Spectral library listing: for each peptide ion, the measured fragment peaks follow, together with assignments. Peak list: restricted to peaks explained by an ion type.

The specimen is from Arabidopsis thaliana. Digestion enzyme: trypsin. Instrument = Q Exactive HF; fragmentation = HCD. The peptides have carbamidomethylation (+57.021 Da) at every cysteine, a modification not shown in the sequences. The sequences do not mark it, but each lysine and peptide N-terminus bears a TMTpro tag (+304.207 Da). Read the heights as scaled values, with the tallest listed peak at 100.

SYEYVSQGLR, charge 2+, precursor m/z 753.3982
101.072 11 imm. Q
112.087 16 imm. R-NH3
136.076 42 imm. Y
158.093 31 y1-NH3
175.119 100 y1
271.177 9 y2-NH3
273.120 14 internal SQG
288.203 10 y2
305.214 33 tag ion
328.199 19 y3-NH3
345.225 18 y3
364.252 10 a1
392.246 29 b1
456.177 11 internal YEY
456.257 10 y4-NH3
473.284 14 y4
543.289 11 y5-NH3
555.311 12 b2
560.316 23 y5
656.356 8 a3
659.382 13 y6
684.352 62 b3
744.394 10 prec-H2O^2
819.419 10 a4
822.447 61 y7
847.416 59 b4
946.484 23 b5
951.487 17 y8
1033.516 10 b6
1114.552 22 y9
Assignment confidence: 99%

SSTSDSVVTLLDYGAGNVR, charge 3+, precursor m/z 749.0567
136.076 10 imm. Y
158.092 5 y1-NH3
175.119 25 y1
183.113 11 internal VT-H2O
187.144 13 internal TL-CO
201.123 9 internal VT
203.066 4 internal SD
215.139 9 internal TL
274.187 7 y2
305.214 6 tag ion
371.204 5 y3-NH3
392.246 7 b1
417.201 5 y8-H2O^2
426.206 16 y8^2
445.251 12 y4
479.278 8 b2
516.289 9 y5
556.283 4 y6-NH3
562.311 6 b3-H2O
573.310 33 y6
580.325 17 b3
649.346 4 b4-H2O
667.357 10 b4
719.346 4 y7-NH3
736.372 65 y7
782.384 35 b5
841.421 4 a6
851.402 100 y8
869.415 59 b6
940.489 8 a7
950.472 10 b7-H2O
964.482 34 y9
968.483 32 b7
1067.552 6 b8
1077.566 10 y10
1150.589 10 b9-H2O
1178.614 17 y11
1277.682 6 y12
Assignment confidence: 99%

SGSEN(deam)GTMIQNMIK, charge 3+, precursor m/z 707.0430
101.072 9 imm. Q
102.055 9 imm. E
104.053 29 imm. M
305.214 25 tag ion
392.246 7 b1
451.320 100 y1
536.301 7 b3
564.404 45 y2
665.342 13 b4
695.443 31 y3
780.369 15 b5
809.487 13 y4
837.390 15 b6
910.441 6 a7
920.429 27 b7-H2O
938.439 34 b7
Assignment confidence: 99%